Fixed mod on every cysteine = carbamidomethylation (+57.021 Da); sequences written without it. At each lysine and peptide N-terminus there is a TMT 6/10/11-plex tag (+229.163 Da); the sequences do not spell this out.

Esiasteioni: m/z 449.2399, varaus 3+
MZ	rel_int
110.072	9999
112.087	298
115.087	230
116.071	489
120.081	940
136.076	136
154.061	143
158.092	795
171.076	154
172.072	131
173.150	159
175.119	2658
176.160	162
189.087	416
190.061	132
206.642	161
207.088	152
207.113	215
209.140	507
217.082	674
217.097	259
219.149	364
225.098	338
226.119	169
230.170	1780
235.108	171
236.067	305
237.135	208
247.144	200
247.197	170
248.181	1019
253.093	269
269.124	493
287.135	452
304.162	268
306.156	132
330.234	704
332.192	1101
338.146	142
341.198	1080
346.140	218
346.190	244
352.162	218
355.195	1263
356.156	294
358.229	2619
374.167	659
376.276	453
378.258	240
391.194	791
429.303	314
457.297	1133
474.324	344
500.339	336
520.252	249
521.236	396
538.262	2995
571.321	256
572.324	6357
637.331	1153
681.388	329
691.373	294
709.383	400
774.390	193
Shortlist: {"QVDHVFSER": "firm"}
Elemental formula: C56[13C]4H93N16[15N]O18
Explained intensity: 82%
Cleavages seen: 8 of 8
Measured neutral mass: 1344.698 Da
Residues the ladder does not order: none
Ions assigned: 110.072 -> imm H, 112.087 -> imm R-NH3, 120.081 -> imm F, 158.092 -> y1-NH3, 175.119 -> y1, 189.087 -> internal-SE-CO, 207.113 -> internal-FS-CO, 209.140 -> internal-HV-CO, 217.082 -> internal-SE, 217.097 -> internal-FS-H2O, 219.149 -> internal-VF-CO, 225.098 -> internal-DH-CO, 230.170 -> intact tag, 235.108 -> internal-FS, 237.135 -> internal-HV, 247.144 -> internal-VF, 253.093 -> internal-DH, 287.135 -> y2-NH3, 304.162 -> y2, 330.234 -> a1, 346.190 -> b4-H2O^2, 352.162 -> internal-VDH, 355.195 -> b4^2, 358.229 -> b1, 374.167 -> y3-NH3, 391.194 -> y3, 429.303 -> a2, 457.297 -> b2, 520.252 -> y4-H2O, 521.236 -> y4-NH3, 538.262 -> y4, 572.324 -> b3, 637.331 -> y5, 681.388 -> a4, 691.373 -> b4-H2O, 709.383 -> b4, 774.390 -> y6

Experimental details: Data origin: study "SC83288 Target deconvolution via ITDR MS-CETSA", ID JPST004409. Sample source (organism): Plasmodium falciparum. Sample details: run type: fraction series; material: live cells; treatment: SC83288 dose series and vehicle (DMSO); thermal challenge temperature: 37 °C; TMT channels: 10-point SC83288 concentration range and DMSO; fraction: 8. Digestion: trypsin. Recorded with HCD fragmentation (instrument: Q Exactive).